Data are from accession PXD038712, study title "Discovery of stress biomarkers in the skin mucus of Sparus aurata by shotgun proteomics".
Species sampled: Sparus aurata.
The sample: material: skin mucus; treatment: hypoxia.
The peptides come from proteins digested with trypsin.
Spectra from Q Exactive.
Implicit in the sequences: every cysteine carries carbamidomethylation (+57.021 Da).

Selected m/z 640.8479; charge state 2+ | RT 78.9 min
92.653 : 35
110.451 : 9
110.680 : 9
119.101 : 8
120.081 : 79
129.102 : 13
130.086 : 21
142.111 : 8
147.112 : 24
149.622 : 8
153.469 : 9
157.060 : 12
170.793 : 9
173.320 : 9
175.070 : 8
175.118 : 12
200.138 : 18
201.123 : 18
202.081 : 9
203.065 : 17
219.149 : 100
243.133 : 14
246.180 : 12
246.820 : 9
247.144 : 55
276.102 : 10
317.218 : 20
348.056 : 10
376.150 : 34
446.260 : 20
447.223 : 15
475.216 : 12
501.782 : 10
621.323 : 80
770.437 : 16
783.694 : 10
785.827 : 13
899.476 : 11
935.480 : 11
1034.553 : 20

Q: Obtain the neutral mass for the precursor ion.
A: The value is 1279.681 Da, the product of (m/z − 1.00728) and 2.

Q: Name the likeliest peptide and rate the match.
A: VFVSNIPYDVK
Confidence: 99%
Runners-up: none

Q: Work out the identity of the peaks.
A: 120.081 immonium F, 129.102 y1-H2O, 130.086 y1-NH3, 147.112 y1, 202.081 int. SN, 219.149 a2, 246.180 y2, 247.144 b2, 376.150 int. PYD, 475.216 int. PYDV, 621.323 y5, 935.480 y8, 1034.553 y9